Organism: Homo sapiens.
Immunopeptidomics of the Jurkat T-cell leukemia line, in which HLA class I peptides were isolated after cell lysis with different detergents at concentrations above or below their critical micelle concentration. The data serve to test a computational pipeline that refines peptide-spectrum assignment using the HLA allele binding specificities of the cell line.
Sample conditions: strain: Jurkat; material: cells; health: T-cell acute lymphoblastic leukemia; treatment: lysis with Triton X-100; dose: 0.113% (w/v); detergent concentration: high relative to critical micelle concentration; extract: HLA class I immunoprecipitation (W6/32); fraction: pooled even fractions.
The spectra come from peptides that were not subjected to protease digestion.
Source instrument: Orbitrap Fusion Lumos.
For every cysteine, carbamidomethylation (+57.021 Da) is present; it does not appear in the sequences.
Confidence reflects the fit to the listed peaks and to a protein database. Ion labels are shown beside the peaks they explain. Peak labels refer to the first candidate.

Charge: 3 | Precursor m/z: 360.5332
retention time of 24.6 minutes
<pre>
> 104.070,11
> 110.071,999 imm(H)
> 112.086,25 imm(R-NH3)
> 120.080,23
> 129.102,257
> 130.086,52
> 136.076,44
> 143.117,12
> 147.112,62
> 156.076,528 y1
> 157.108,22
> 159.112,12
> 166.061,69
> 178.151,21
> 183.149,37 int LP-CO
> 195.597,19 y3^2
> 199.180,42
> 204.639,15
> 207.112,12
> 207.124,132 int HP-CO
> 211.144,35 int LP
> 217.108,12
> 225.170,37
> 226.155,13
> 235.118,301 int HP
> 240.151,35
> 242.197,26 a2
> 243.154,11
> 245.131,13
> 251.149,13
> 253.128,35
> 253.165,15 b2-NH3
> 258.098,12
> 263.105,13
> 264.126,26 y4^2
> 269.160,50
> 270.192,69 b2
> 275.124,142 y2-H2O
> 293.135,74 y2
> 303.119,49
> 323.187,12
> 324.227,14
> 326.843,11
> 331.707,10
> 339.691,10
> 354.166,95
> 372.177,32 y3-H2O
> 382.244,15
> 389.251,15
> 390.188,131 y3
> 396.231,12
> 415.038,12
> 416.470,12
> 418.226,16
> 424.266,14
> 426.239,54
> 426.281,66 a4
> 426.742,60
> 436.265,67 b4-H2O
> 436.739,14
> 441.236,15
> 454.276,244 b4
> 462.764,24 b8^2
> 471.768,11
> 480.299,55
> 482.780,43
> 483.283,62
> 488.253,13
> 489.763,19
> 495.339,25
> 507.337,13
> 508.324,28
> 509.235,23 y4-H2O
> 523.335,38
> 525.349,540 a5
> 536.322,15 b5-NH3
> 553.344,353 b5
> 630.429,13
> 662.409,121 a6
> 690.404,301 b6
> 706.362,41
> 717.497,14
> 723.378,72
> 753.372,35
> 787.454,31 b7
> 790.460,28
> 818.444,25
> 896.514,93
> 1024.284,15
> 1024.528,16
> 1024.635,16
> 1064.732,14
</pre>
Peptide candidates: {"RLPSVHPHH": "99%"}
Mods: none
Theoretical neutral mass: 1078.5784 Da
Share of listed intensity explained: 68%
Bonds covered: 6 of 8
Stretches of unproven order: R1-L2, P3-S4